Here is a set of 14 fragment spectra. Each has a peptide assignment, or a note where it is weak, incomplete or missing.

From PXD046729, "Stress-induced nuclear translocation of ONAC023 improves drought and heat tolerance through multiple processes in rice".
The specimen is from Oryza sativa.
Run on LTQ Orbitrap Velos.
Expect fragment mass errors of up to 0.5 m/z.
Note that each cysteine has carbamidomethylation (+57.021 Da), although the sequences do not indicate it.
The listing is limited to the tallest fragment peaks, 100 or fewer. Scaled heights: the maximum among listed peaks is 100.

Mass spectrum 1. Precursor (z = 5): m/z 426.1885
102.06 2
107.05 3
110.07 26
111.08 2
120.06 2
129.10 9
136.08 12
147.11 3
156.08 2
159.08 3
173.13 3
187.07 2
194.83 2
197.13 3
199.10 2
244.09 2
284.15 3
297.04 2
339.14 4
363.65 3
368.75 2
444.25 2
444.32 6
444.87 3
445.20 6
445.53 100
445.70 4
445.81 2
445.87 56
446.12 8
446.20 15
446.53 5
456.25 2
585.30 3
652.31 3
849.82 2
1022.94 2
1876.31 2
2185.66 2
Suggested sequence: no reliable match

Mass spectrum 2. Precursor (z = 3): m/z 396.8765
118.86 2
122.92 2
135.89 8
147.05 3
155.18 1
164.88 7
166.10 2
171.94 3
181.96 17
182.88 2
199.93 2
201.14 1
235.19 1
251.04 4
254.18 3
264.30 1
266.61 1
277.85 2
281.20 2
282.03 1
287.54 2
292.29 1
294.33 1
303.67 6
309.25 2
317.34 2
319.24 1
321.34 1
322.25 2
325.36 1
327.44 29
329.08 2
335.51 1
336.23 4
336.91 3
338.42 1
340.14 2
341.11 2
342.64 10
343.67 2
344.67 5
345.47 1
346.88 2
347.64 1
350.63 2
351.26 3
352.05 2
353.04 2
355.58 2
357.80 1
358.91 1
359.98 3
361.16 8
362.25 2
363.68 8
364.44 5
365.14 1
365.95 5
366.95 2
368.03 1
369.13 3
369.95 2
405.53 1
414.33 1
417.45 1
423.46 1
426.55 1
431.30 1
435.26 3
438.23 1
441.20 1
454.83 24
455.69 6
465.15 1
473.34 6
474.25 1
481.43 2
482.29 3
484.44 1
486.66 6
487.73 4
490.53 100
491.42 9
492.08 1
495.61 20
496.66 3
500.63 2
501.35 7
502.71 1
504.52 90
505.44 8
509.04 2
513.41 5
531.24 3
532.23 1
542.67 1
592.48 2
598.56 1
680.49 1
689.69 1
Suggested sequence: T[Phospho]KFKLEWR isolated at M+1 (confidence 80%); alternatively something else (confidence 20%)
Assigned peaks:
- 361.16: y2 +WR
- 490.53: y3 +E
- 495.61: y7-NH3++
- 362.25: y2 iso1
- 491.42: y3 iso1

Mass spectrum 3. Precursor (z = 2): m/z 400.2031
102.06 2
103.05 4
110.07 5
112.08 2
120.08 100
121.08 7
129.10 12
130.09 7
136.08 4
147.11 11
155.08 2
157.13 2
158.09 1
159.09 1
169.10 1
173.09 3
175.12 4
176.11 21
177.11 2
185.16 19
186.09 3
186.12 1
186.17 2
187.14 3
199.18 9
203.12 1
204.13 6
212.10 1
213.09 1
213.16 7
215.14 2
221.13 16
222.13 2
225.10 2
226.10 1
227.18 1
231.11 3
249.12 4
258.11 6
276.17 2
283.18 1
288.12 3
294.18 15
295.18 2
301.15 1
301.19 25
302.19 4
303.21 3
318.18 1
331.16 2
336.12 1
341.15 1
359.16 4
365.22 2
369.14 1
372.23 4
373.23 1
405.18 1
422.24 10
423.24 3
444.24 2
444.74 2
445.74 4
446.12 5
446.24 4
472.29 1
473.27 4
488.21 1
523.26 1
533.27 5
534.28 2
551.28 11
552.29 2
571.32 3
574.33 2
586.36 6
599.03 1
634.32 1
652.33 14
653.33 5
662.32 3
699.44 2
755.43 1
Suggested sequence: no confident match

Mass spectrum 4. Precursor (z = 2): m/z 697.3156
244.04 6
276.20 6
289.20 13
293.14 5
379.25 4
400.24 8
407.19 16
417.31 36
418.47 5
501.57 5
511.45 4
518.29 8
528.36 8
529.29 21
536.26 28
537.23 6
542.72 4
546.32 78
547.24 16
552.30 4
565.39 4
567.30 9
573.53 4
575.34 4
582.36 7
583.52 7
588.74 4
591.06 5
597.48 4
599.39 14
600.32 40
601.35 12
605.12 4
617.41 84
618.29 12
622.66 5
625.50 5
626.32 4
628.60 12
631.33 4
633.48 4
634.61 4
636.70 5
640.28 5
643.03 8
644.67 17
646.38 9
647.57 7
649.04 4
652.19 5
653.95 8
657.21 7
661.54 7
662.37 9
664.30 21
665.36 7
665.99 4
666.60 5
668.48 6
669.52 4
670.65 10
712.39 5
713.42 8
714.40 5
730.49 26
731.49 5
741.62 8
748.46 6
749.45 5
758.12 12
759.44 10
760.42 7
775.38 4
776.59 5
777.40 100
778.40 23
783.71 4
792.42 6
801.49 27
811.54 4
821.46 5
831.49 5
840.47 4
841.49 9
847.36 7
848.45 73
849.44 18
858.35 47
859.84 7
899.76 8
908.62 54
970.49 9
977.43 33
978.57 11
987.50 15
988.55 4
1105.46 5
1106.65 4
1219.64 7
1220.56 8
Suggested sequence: Y[Phospho]RS[Phospho]LPAEQ[Deamidated]LR (confidence 90%)
Assigned peaks:
- 417.31: y3 +Q[Deamidated]LR
- 546.32: y4 +E
- 617.41: y5 +A
- 777.40: b5
- 848.45: b6 +A
- 977.43: b7 +E
- 1219.64: b9 +Q[Deamidated]L
- 528.36: y4-H2O
- 529.29: y4-NH3
- 599.39: y5-H2O
- 600.32: y5-NH3
- 582.36: b4-H3PO4
- 662.37: b4-H2O
- 418.47: y3 iso1
- 547.24: y4 iso1
- 601.35: y5-NH3 iso1
- 618.29: y5 iso1
- 778.40: b5 iso1
- 849.44: b6 iso1
- 978.57: b7 iso1

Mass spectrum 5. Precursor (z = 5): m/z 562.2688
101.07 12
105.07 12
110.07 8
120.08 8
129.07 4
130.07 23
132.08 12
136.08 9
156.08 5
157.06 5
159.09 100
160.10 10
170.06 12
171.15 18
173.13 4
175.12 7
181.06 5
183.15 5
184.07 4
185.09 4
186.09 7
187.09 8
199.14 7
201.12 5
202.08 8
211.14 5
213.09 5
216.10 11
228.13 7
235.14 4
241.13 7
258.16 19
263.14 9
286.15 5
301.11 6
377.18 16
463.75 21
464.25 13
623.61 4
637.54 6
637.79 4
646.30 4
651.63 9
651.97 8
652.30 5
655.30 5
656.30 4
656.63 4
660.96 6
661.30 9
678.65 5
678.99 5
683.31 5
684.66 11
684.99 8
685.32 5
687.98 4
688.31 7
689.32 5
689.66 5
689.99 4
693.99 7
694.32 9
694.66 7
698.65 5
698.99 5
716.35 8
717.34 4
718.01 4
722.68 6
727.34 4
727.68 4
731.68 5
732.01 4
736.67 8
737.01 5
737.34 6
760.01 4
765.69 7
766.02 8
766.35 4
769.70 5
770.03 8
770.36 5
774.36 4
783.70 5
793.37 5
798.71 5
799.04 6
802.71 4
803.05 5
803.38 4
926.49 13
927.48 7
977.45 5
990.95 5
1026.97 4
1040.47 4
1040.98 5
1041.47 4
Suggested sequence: Y[Phospho]GGVAAGVVQEDPFRELVS[Phospho]FRGHR isolated at M+1 (confidence 75%); alternatively Y[Phospho]GGVAAGVVQ[Deamidated]EDPFRELVS[Phospho]FRGHR (confidence 20%)
Assigned peaks for the first candidate:
- 175.12: y1 +R
- 263.14: y4++ +RGH
- 301.11: b2 +Y[Phospho]G
- 216.10: a1
- 110.07: immonium H
- 120.08: immonium F

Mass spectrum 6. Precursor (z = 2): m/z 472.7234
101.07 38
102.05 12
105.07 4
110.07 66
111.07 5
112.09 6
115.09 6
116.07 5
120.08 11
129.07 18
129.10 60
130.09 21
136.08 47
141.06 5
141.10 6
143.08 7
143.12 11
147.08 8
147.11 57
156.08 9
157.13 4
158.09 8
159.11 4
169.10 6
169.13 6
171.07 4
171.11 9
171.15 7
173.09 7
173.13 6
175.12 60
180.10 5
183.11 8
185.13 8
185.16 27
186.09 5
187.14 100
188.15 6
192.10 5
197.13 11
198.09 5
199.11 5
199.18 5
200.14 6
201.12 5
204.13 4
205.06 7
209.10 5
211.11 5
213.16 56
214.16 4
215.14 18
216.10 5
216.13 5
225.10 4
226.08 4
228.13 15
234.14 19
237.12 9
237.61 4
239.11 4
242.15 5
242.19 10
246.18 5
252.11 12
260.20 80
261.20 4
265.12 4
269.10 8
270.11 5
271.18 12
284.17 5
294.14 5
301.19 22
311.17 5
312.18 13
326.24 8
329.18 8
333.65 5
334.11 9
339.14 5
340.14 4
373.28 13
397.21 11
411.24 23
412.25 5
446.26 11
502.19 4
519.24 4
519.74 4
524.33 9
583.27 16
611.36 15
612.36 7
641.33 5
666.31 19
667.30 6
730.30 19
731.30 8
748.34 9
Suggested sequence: [Acetyl]-YKSS[Phospho]PLK (confidence 80%); alternatively [Acetyl]-YKS[Phospho]SPLK (confidence 15%)
Assigned peaks for the first candidate:
- 147.11: y1 +K
- 260.20: y2 +L
- 524.33: y4 +S[Phospho]P
- 611.36: y5 +S
- 334.11: b2 +[Acetyl]-YK
- 129.10: y1-H2O
- 242.19: y2-H2O
- 641.33: y6-H3PO4
- 136.08: immonium Y
- 612.36: y5 iso1

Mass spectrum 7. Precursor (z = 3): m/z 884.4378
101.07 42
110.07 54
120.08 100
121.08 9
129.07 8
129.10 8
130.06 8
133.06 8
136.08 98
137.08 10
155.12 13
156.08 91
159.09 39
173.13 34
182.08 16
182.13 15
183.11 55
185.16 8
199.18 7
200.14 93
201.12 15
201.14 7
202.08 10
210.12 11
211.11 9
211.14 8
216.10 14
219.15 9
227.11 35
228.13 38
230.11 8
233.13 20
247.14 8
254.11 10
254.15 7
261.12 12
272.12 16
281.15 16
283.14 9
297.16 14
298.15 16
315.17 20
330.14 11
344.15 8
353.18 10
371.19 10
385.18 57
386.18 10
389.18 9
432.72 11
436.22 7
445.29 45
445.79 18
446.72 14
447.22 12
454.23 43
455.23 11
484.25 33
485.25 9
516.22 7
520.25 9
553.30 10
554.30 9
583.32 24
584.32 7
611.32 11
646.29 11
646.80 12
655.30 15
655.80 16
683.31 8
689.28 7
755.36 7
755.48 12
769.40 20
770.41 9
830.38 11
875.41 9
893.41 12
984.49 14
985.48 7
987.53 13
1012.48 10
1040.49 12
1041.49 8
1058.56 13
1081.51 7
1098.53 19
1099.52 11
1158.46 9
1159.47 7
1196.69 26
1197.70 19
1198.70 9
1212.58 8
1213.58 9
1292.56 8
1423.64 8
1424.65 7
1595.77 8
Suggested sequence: none found

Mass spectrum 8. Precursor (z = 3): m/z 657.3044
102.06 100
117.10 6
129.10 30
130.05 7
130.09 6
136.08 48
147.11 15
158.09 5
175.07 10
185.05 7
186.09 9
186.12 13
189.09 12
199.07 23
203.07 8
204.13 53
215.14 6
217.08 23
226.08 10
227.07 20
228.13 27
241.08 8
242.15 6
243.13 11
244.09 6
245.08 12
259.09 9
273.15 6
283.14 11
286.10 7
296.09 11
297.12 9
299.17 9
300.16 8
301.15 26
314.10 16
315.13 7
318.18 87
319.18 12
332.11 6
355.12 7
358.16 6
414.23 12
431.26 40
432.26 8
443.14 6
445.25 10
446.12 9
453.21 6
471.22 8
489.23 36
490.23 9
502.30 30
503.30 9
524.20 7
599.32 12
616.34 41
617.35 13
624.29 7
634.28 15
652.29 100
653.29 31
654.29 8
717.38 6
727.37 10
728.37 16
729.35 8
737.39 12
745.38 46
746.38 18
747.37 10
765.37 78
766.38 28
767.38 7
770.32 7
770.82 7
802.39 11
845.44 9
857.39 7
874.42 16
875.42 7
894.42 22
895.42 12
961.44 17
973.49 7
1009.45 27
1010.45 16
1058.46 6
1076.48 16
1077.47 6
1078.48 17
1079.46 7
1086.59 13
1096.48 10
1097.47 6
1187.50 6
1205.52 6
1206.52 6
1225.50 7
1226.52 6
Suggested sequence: unidentified

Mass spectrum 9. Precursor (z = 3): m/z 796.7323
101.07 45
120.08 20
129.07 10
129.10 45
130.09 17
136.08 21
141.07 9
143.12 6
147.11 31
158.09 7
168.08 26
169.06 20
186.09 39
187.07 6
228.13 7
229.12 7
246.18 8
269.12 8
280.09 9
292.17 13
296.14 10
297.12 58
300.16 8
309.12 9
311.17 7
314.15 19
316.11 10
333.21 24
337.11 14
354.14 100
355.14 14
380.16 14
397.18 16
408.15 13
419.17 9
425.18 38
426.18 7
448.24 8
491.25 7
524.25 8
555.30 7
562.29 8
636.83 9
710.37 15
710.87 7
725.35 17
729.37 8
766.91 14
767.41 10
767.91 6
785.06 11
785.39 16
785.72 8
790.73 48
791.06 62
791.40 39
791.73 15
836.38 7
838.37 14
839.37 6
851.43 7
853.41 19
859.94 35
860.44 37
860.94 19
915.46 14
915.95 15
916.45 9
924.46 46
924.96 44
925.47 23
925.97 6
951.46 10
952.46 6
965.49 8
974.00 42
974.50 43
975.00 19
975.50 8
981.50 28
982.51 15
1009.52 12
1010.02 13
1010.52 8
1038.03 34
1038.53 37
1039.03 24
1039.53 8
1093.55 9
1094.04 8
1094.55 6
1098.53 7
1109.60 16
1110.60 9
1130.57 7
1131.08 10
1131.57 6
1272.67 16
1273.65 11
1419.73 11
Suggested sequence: no confident match

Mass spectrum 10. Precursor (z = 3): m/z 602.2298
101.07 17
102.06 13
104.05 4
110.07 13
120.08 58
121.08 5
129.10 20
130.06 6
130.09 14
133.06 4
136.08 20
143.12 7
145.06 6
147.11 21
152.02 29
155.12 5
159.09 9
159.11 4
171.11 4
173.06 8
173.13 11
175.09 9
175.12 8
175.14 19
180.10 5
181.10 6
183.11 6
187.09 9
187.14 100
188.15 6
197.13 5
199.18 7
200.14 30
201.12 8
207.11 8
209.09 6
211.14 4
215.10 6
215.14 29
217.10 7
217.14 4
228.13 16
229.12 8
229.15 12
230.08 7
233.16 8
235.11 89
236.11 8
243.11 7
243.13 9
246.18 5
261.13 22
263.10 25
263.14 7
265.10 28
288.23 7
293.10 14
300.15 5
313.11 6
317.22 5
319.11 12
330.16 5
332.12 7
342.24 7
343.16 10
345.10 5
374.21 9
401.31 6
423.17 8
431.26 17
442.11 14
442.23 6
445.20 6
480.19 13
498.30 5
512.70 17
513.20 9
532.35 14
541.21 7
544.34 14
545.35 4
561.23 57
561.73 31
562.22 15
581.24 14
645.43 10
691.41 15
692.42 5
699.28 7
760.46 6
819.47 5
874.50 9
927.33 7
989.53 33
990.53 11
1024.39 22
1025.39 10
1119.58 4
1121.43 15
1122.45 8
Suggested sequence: unidentified

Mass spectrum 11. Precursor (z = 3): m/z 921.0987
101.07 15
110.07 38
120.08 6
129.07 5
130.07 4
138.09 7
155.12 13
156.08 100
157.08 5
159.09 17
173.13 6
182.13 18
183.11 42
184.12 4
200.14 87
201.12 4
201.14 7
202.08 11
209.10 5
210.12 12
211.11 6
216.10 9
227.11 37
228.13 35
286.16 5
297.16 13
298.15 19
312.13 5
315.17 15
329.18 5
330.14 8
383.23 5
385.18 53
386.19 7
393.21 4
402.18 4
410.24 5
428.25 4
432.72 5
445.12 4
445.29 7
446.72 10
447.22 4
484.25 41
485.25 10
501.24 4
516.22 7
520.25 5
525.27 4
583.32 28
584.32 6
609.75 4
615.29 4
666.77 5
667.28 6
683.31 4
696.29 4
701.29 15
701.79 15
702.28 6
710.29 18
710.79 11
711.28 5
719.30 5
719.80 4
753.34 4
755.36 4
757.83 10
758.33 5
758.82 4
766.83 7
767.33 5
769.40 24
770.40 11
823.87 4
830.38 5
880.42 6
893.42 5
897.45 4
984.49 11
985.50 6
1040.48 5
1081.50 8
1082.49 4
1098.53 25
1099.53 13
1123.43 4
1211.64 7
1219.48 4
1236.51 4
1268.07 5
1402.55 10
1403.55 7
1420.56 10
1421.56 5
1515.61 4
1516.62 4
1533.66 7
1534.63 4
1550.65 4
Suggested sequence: no peptide assigned

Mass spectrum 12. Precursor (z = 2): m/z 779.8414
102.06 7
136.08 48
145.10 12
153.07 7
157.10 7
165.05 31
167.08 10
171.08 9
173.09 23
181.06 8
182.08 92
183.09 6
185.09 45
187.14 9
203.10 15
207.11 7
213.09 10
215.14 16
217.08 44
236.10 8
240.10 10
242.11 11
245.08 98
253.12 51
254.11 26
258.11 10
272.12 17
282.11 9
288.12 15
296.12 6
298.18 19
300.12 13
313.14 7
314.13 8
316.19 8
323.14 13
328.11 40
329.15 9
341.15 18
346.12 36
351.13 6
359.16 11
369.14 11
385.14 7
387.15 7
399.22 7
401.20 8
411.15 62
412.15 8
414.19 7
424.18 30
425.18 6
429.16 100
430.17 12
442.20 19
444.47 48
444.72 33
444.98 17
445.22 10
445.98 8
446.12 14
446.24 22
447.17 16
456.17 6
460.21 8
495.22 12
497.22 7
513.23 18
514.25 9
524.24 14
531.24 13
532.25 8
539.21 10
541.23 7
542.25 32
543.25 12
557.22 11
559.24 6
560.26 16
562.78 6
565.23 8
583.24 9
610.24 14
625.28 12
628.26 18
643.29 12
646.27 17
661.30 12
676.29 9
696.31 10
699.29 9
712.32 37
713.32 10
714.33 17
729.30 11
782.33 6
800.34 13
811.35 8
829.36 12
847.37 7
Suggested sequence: unassigned

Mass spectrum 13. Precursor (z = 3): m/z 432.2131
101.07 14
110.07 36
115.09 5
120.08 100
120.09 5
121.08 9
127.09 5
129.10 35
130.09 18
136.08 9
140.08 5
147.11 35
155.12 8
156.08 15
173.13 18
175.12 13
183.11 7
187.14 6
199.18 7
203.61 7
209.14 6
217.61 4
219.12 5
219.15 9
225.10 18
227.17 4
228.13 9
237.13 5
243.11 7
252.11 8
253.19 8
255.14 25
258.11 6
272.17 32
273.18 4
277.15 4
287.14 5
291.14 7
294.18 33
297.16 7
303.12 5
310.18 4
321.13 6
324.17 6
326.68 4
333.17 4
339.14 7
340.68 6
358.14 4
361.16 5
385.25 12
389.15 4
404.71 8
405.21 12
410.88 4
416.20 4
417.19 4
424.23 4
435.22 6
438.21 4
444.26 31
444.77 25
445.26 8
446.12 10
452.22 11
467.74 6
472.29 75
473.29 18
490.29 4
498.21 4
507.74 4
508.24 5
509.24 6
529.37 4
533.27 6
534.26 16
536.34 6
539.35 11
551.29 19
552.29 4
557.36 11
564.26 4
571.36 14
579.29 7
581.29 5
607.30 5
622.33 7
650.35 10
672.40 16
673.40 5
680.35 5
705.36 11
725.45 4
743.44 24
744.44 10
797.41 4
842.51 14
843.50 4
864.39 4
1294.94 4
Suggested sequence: [Acetyl]-HLEKATVST[Phospho]GK isolated at M+2 (confidence 85%); alternatively [Acetyl]-HLEKATVS[Phospho]TGK isolated at M+2 (confidence 15%)
Assigned peaks for the first candidate:
- 147.11: y1 +K
- 385.25: y3 +T[Phospho]G
- 472.29: y4 +S
- 571.36: y5 +V
- 672.40: y6 +T
- 743.44: y7 +A
- 557.36: y10++ +LEK
- 129.10: y1-H2O
- 725.45: y7-H2O
- 446.12: b8-H2O++
- 110.07: immonium H
- 473.29: y4 iso1
- 673.40: y6 iso1
- 744.44: y7 iso1

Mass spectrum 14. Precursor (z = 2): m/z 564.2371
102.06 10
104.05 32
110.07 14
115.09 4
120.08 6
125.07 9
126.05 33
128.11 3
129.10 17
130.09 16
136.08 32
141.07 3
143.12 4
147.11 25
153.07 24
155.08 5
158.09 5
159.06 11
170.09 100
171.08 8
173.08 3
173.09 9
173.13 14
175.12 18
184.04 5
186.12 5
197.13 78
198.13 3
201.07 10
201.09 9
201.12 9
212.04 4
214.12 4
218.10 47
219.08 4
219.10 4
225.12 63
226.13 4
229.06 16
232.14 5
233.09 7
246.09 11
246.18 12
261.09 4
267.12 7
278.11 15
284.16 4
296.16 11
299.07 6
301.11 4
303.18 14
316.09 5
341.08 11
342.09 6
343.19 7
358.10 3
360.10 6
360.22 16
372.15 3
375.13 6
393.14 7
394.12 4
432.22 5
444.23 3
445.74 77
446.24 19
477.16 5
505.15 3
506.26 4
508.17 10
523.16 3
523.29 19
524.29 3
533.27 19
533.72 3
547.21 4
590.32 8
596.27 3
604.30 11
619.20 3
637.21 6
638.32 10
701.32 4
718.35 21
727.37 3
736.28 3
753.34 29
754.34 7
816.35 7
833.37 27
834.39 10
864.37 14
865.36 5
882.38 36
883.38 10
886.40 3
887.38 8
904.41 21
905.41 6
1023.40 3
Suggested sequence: unidentified